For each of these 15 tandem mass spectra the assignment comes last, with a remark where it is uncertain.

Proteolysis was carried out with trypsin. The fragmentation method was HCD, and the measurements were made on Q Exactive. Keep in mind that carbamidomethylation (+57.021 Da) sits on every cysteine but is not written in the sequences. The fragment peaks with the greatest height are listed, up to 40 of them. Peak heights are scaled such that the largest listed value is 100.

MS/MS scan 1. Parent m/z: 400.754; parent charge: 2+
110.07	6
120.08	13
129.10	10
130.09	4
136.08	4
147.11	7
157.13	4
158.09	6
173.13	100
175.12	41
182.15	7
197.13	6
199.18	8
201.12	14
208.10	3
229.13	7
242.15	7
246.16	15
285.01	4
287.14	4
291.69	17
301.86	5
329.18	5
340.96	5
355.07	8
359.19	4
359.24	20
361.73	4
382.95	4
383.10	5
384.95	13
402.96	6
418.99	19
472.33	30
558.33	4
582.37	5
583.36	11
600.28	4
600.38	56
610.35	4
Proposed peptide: SLQLLAR
Confidence: leaning
Alternative assignments: none
Fragment ions: 158.09 y1-17; 173.13 a2; 175.12 y1; 201.12 b2; 229.13 y2-17; 242.15 int LQ; 246.16 y2; 329.18 b3; 359.24 y3; 472.33 y4; 583.36 y5-17; 600.38 y5

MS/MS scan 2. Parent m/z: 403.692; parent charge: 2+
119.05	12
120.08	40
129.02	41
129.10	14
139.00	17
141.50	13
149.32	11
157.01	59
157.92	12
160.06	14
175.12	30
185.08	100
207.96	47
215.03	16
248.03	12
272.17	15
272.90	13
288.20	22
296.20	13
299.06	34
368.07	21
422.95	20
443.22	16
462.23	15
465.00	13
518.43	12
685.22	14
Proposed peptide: no reliable match

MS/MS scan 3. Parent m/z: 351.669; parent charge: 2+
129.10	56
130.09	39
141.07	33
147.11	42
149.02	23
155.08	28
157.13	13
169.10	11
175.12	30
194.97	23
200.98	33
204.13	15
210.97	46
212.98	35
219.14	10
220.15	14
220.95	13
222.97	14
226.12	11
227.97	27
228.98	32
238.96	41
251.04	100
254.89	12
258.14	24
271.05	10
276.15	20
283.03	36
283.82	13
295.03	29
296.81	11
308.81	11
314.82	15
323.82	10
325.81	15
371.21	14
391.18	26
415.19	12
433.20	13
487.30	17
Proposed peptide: unidentified

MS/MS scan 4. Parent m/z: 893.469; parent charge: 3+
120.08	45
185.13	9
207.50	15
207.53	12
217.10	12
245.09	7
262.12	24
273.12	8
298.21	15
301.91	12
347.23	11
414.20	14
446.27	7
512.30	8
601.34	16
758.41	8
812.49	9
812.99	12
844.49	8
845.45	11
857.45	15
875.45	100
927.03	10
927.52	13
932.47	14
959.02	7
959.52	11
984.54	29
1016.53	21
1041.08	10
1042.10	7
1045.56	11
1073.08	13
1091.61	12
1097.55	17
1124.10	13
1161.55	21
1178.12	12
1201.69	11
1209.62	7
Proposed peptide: unidentified

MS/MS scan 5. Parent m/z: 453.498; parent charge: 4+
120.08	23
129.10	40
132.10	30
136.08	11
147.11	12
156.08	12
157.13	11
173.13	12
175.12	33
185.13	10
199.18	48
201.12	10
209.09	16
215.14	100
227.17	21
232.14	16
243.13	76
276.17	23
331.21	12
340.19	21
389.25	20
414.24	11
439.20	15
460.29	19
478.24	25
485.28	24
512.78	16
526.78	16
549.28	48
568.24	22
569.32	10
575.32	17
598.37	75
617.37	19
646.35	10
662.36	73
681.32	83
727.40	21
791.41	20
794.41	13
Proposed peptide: AKDENQRPIIADALTR
Confidence: fairly confident
Alternative assignments: none
Fragment ions: 175.12 y1; 276.17 y2; 389.25 y3; 460.29 y4; 485.28 y9(2+); 526.78 b9(2+); 575.32 y5; 646.35 y6

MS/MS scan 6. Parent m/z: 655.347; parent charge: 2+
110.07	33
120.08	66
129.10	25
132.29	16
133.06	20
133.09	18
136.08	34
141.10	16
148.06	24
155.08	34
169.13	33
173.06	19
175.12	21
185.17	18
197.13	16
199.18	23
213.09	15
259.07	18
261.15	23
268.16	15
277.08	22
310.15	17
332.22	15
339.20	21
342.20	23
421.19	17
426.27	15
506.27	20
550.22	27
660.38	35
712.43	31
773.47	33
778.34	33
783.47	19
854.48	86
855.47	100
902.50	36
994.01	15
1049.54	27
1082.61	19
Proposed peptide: HPLQALLEM(+15.99)IE
Confidence: leaning
Alternative assignments: none
Fragment ions: 110.07 imm(H); 148.06 y1; 261.15 y2; 660.38 b6; 773.47 b7; 902.50 b8; 1049.54 b9

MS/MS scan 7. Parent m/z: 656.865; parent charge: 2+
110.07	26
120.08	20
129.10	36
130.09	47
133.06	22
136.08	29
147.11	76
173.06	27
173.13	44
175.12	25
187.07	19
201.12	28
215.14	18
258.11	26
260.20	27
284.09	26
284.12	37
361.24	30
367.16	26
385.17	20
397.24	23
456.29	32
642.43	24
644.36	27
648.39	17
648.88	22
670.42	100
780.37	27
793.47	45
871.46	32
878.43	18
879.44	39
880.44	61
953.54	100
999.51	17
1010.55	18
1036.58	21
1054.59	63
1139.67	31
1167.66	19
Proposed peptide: TVLQNVSDAPLR
Confidence: leaning
Alternative assignments: none
Fragment ions: 173.13 a2; 175.12 y1; 201.12 b2; 456.29 y4; 871.46 y8; 999.51 y9

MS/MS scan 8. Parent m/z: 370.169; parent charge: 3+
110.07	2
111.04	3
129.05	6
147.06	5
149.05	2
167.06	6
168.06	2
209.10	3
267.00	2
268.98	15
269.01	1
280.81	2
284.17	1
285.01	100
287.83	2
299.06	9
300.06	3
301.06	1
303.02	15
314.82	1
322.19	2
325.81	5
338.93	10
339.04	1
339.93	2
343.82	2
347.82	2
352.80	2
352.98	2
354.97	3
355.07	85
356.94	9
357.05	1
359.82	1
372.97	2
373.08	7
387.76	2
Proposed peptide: none found

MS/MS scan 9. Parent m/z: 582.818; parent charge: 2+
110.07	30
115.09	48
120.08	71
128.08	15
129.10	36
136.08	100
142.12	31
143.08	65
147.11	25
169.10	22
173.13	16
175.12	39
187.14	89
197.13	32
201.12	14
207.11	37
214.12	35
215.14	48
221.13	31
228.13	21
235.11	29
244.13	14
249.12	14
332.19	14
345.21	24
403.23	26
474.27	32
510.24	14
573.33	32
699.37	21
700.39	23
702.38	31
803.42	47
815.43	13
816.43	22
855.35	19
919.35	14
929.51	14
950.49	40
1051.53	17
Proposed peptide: ITLFSEAEVR
Confidence: leaning
Alternative assignments: none
Fragment ions: 120.08 imm(F); 175.12 y1; 187.14 a2; 197.13 b2-18; 215.14 b2; 403.23 y3; 474.27 y4; 950.49 y8

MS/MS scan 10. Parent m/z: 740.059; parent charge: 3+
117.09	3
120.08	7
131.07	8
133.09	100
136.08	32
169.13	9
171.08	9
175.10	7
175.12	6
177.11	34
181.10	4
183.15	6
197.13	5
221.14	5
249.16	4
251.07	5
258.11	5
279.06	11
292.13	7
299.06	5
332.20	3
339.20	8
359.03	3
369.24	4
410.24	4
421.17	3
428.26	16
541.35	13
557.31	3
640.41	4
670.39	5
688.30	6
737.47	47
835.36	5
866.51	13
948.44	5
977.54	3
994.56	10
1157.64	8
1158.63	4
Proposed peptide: unassigned

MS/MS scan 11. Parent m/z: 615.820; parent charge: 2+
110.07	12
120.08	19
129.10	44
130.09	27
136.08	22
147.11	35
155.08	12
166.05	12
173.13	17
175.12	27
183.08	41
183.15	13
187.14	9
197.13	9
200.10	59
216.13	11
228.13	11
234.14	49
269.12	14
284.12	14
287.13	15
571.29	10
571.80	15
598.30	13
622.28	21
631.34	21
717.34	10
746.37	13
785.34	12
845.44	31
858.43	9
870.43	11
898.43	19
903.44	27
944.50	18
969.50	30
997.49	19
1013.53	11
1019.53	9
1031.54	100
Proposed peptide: unknown

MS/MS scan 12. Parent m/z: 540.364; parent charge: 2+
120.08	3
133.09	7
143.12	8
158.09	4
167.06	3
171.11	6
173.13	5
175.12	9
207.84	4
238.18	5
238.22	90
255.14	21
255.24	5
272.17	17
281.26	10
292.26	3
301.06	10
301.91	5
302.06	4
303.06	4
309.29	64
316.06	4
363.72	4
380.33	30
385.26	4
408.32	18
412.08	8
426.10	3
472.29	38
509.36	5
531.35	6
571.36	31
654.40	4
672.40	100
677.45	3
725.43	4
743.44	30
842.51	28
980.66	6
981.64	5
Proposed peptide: none found

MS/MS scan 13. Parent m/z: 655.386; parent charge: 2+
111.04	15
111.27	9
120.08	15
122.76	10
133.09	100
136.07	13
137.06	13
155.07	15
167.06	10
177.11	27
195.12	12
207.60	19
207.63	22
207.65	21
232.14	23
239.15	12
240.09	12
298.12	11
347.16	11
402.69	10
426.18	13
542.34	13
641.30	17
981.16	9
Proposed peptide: no confident match

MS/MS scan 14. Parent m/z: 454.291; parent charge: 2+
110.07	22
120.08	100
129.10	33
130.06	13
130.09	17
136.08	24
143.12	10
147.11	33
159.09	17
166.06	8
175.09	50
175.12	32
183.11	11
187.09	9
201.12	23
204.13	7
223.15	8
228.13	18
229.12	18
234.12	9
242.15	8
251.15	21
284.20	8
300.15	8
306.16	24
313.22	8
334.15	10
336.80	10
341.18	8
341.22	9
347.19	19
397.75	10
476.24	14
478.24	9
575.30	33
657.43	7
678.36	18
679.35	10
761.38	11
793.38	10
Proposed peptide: LHIINLGK
Confidence: leaning
Alternative assignments: none
Fragment ions: 110.07 imm(H); 129.10 y1-18; 130.09 y1-17; 147.11 y1; 204.13 y2; 223.15 a2; 251.15 b2; 397.75 y7(2+); 657.43 y6

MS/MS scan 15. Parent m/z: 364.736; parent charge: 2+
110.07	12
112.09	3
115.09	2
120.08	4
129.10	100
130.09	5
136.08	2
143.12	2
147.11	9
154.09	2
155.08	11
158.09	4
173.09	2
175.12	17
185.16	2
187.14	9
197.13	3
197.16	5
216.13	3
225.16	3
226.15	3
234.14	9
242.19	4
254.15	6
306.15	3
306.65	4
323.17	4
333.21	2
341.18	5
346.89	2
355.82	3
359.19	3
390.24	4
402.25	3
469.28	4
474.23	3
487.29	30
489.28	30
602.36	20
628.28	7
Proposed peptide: LKPGVSK
Confidence: fairly confident
Alternative assignments: none
Fragment ions: 129.10 y1-18; 130.09 y1-17; 147.11 y1; 216.13 y2-18; 225.16 b2-17; 234.14 y2; 242.19 b2; 254.15 int PGV; 333.21 y3; 341.18 int PGVS; 390.24 y4; 469.28 y5-18; 487.29 y5